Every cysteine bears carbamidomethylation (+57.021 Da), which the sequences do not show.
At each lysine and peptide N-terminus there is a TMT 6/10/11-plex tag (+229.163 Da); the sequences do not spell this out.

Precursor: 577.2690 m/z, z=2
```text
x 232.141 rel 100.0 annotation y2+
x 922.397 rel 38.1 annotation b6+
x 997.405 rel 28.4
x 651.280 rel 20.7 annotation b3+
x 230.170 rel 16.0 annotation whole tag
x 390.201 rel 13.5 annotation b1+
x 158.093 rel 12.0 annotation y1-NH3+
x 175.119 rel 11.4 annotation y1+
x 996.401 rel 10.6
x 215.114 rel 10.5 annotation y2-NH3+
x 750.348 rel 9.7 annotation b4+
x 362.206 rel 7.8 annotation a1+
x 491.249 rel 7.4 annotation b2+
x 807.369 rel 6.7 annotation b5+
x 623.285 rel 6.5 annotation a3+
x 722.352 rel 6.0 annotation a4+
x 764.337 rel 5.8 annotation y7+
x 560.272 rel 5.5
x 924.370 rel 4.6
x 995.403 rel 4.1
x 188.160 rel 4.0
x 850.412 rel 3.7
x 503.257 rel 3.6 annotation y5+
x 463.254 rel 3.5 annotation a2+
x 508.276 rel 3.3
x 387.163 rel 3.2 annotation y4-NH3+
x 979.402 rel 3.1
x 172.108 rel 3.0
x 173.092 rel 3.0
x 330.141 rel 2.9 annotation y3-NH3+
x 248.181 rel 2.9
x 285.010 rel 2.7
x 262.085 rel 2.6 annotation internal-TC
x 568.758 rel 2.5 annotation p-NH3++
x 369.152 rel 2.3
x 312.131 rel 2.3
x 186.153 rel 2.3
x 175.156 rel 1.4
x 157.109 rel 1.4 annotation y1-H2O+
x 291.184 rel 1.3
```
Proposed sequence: CTCVGN(+0.98)GR
How sure: 99%
PTMs: deamidation on N6
Chemical formula: C41[13C]4H77N14[15N]O16S2
Share of listed intensity explained: 77%
Bonds covered: 7 of 7
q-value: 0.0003
Organism: Homo sapiens

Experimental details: Organism: Homo sapiens. The sample: material: lung tissue; clinical group: never-smoker lung adenocarcinoma without EGFR or ALK alteration; extract: tryptic peptides, high-pH reversed-phase fraction, global proteome; fraction: 19. Cleaved with trypsin. Run on Q Exactive, fragmented with HCD.